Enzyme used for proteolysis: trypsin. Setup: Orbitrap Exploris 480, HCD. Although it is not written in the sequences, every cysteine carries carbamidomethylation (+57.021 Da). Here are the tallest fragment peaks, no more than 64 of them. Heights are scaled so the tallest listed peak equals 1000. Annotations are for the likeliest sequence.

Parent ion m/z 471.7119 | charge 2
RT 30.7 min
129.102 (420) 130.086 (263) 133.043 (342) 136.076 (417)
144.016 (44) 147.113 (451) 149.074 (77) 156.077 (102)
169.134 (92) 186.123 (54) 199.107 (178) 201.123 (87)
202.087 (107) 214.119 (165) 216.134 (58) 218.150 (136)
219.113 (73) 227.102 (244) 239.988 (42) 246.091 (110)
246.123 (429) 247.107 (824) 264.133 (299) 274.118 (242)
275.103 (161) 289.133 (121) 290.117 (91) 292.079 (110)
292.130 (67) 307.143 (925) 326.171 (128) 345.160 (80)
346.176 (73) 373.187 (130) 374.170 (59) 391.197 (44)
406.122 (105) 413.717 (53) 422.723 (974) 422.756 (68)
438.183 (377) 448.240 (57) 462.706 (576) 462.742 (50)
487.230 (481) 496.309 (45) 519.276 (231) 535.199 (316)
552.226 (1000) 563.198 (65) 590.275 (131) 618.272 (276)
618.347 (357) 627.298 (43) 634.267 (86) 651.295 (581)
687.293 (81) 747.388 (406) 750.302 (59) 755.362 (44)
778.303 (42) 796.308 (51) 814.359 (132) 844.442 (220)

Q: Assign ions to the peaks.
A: 129.102 y1-H2O, 130.086 y1-NH3, 133.043 imm. C(cam), 136.076 imm. Y, 147.113 y1, 186.123 internal-VN-CO, 214.119 internal-VN, 246.091 internal-NM, 264.133 a2, 274.118 b2-H2O, 275.103 b2-NH3, 289.133 y2-H2O, 290.117 y2-NH3, 292.079 internal-MC, 292.130 b2, 307.143 y2, 345.160 internal-VNM, 373.187 b3-H2O, 374.170 b3-NH3, 391.197 b3, 406.122 internal-NMC, 438.183 y3, 462.706 prec-H2O^2+, 487.230 b4-H2O, 535.199 y4-NH3, 552.226 y4, 618.272 b5-H2O, 634.267 y5-NH3, 651.295 y5, 778.303 b6-H2O, 796.308 b6, 814.359 y6

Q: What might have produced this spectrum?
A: {"QYVNMCK": "almost certain, 99%"}

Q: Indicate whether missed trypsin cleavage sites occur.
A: Zero missed sites.

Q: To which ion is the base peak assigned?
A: Peak m/z 552.226 -> y4: the last 4 residues (NMCK), charge 1+.

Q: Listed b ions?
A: b2, b3 and b6.

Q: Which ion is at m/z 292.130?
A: The peak at m/z 292.130 is b2: the first 2 residues (QY), charge 1+.